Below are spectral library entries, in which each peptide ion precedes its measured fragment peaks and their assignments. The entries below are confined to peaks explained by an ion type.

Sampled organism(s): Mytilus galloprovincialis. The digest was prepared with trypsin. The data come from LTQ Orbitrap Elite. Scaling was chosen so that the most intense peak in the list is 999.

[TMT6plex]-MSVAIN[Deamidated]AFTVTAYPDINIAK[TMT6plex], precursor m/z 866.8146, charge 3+
120.081 390 immonium F
136.076 150 immonium Y
173.129 105 internal-TV-CO
183.113 92 internal-TV-H2O
185.093 84 internal-PD-CO
201.124 83 internal-TV
213.088 172 internal-PD
229.119 113 internal-IN[Deamidated]
230.171 297 whole tag
300.156 83 internal-AIN[Deamidated]
333.216 63 a1
376.150 49 internal-YPD
376.277 182 y1
440.216 75 internal-PDIN
447.313 418 y2
448.243 112 b2
547.310 266 b3
560.397 106 y3
618.349 999 b4
674.440 159 y4
731.432 318 b5
846.460 908 b6
917.499 630 b7
999.603 513 y7
1064.558 202 b8
1147.597 118 b9-H2O
Assignment confidence: very strong, 99%

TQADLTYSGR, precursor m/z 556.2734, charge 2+
101.071 107 immonium Q
112.087 77 immonium R-NH3
136.076 306 immonium Y
158.092 277 y1-NH3
172.108 136 internal-QA-CO
175.119 384 y1
187.072 55 internal-AD
187.144 72 internal-LT-CO
197.129 45 internal-LT-H2O
200.103 54 internal-QA
202.119 139 a2
212.103 125 b2-H2O
213.087 54 b2-NH3
215.114 236 y2-NH3
215.139 99 internal-LT
223.108 67 internal-YS-CO
229.119 129 internal-DL
230.114 736 b2
232.140 170 y2
237.123 291 internal-TY-CO
251.103 75 internal-YS
265.119 173 internal-TY
283.141 23 b3-H2O
290.114 50 internal-YSG-H2O
300.156 178 internal-ADL
301.150 67 b3
302.146 416 y3-NH3
308.125 23 internal-YSG
312.156 124 internal-DLT-H2O
315.130 59 internal-QAD
319.173 276 y3
330.167 120 internal-DLT
352.150 55 internal-TYS
401.203 156 internal-ADLT
416.179 30 b4
465.210 201 y4-NH3
482.236 461 y4
512.234 60 b5-NH3
565.273 60 y5-H2O
566.252 61 y5-NH3
583.284 721 y5
678.356 99 y6-H2O
696.368 999 y6
794.374 52 y7-NH3
811.395 560 y7
864.423 93 y8-H2O
882.433 963 y8
993.464 220 y9-NH3
Assignment confidence: very strong, 99%

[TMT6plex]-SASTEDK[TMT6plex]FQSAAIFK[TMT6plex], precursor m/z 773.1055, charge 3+
101.071 16 immonium Q
120.081 49 immonium F
230.170 999 whole tag
289.207 70 a1
317.202 122 b1
360.244 69 a2
376.275 225 y1
388.239 88 b2
475.272 48 b3
523.343 264 y2
558.305 19 b4-H2O
576.316 57 b4
636.429 117 y3
677.362 33 a5
705.363 71 b5
707.464 125 y4
726.883 31 b9++
749.460 18 y9++
778.501 70 y5
796.914 21 b11-H2O++
820.388 288 b6
841.433 41 b12++
862.486 21 y11-H2O++
865.535 117 y6
975.576 20 y7-H2O
976.559 19 y7-NH3
993.594 57 y7
1140.656 19 y8
1177.642 48 b7
1324.712 61 b8
1539.795 77 b10
1610.840 145 b11
Assignment confidence: very strong, 99%

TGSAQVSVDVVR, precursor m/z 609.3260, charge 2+
101.070 127 immonium Q
158.092 72 y1-NH3
159.076 634 b2
175.119 493 y1
218.113 41 a3
228.097 549 b3-H2O
246.108 339 b3
257.160 211 y2-NH3
269.124 32 internal-SAQ-H2O
274.186 90 y2
286.175 33 internal-VSV
287.134 61 internal-SAQ
289.149 42 a4
299.134 212 b4-H2O
299.171 34 internal-AQV
302.134 416 internal-SVD
314.170 66 internal-VDV
317.144 66 b4
356.228 66 y3-NH3
373.255 624 y3
401.202 210 internal-VSVD
471.255 70 y4-NH3
488.281 171 y4
587.349 119 y5
657.356 34 y6-NH3
674.380 999 y6
773.449 694 y7
883.492 55 y8-H2O
884.479 284 y8-NH3
901.507 315 y8
972.544 171 y9
1116.594 61 y11
Assignment confidence: very strong, 99%

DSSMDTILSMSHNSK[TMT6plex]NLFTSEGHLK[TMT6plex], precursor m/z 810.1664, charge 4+
104.053 188 immonium M
110.072 713 immonium H
120.082 83 immonium F
175.072 274 a2
185.057 306 b2-H2O
203.068 171 b2
230.172 999 whole tag
272.089 820 b3-H2O
290.101 170 b3
313.716 55 y3++
330.115 137 internal-MDT-H2O
334.109 251 internal-SMD
339.143 57 internal-SHN
348.124 78 internal-MDT
376.278 645 y1
403.131 74 b4-H2O
421.142 54 b4
489.362 660 y2
626.423 307 y3
683.446 311 y4
899.518 196 y6
910.029 70 y12++
1000.573 248 y7
1374.755 88 y10
1465.775 216 y22-H2O++
Assignment confidence: very strong, 99%